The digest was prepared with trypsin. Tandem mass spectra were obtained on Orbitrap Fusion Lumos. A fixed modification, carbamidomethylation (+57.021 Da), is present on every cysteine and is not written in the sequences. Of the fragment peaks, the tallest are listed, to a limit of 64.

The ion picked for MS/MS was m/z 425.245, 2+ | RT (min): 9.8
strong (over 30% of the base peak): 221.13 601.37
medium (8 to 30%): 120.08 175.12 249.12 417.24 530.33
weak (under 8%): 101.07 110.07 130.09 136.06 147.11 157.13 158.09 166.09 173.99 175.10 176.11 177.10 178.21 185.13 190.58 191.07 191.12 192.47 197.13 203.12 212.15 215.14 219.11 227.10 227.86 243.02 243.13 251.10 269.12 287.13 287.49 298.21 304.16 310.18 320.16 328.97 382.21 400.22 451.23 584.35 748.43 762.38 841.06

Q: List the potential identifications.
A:
1. TFAILER [99%]

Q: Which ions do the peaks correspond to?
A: immonium F = 120.08 | AI-CO internal = 157.13 | y1-NH3 = 158.09 | y1 = 175.12 | AI internal = 185.13 | FA-CO internal = 191.12 | LE-CO internal = 215.14 | FA internal = 219.11 | a2 = 221.13 | LE internal = 243.13 | b2 = 249.12 | y2-NH3 = 287.13 | AIL internal = 298.21 | y2 = 304.16 | b3 = 320.16 | y3-NH3 = 400.22 | y3 = 417.24 | y4 = 530.33 | y5 = 601.37 | y6 = 748.43

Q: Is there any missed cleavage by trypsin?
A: No site was missed.